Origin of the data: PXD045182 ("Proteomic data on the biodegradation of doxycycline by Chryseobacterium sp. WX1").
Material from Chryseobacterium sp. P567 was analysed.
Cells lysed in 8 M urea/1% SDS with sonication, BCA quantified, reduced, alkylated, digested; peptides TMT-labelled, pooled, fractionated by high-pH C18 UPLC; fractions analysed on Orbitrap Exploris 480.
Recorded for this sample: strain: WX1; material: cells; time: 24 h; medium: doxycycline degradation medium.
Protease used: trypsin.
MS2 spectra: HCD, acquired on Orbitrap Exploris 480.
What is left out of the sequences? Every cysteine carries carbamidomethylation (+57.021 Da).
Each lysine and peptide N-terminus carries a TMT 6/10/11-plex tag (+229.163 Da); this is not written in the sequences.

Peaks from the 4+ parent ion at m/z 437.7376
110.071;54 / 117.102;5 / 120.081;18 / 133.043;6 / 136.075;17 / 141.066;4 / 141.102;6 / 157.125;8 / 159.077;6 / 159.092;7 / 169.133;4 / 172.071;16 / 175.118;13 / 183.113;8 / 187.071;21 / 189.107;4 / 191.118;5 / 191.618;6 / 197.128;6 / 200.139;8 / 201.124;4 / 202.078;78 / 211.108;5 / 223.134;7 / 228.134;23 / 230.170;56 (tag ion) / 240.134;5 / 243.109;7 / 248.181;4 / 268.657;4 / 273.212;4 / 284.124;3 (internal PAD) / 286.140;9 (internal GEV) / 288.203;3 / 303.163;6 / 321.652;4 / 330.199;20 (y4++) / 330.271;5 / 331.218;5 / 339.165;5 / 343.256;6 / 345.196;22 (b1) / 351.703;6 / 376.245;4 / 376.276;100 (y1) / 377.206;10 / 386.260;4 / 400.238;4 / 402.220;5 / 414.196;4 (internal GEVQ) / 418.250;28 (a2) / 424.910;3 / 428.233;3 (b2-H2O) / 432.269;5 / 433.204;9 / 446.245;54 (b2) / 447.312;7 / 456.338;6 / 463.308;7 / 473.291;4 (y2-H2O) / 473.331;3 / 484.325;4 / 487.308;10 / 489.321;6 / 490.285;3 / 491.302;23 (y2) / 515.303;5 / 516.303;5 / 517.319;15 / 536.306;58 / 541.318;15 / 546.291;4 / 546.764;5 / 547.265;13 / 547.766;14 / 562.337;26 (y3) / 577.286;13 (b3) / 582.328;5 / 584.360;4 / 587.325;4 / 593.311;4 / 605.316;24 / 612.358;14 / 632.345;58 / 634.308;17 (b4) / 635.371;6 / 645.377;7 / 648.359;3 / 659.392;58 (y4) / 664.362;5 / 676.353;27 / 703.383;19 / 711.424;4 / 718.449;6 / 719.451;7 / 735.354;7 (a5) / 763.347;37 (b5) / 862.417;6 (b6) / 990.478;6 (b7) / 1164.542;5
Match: DTMGEVQVPADK
Assignment confidence: 0.99
Modifications: only the fixed ones | Matched intensity: 38% | Bond coverage: 11 of 11 | Measured neutral mass: 1746.921 Da